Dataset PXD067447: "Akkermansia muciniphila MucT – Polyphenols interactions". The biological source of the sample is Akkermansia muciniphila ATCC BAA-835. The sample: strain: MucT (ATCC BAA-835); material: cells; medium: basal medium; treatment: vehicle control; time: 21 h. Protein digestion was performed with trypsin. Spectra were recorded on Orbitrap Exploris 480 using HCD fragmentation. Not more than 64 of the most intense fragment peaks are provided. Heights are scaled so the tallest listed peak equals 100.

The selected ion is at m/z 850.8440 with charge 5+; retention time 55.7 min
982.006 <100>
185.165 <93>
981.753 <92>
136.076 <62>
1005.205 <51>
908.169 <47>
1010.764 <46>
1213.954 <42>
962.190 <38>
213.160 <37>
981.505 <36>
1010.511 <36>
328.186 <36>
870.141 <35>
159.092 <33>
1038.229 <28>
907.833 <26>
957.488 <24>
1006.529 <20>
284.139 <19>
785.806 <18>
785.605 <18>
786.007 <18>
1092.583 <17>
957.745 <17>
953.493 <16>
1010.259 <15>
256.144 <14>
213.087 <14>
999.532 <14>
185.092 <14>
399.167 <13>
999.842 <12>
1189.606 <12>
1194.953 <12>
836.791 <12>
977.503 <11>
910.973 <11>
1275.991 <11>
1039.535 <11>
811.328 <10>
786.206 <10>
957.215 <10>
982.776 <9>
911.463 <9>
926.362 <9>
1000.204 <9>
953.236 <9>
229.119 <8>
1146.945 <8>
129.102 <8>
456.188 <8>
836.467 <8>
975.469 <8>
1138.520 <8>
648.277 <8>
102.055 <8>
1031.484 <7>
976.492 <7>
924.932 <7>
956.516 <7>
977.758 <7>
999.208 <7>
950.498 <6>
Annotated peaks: 185.17 [a2] | 136.08 [immonium Y] | 1005.21 [y26³⁺] | 908.17 [y24³⁺+i] | 1213.95 [y32³⁺] | 962.19 [y25³⁺] | 213.16 [b2] | 328.19 [b3] | 870.14 [y23³⁺] | 159.09 [immonium W] | 1038.23 [y27³⁺] | 907.83 [y24³⁺] | 284.14 [internal PW] | 1092.58 [y28³⁺] | 256.14 [internal PW-CO] | 213.09 [internal DP] | 185.09 [internal DP-CO] | 399.17 [internal DPW] | 1194.95 [y31³⁺] | 1275.99 [y33³⁺] | 229.12 [internal ID] | 1146.95 [y29³⁺] | 129.10 [y1-H2O] | 456.19 [internal DPWG] | 836.47 [y22³⁺] | 975.47 [b9] | 1138.52 [b10] | 648.28 [internal PWGGSY] | 102.06 [immonium E]
Suggested sequence: VIDPWGGSYYVEYLTNELIRKGWAHLQEVEKLGGMAK, 90%
Elemental formula: C196H297N49O55S
Calculated monoisotopic mass: 4249.1670 Da
Precursor error: +3.9 ppm
Intensity explained: 52%
Backbone bonds with an ion: 13 of 36
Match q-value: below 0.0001
Residues the ladder does not order: V1-I2, G7-S8, N16-K37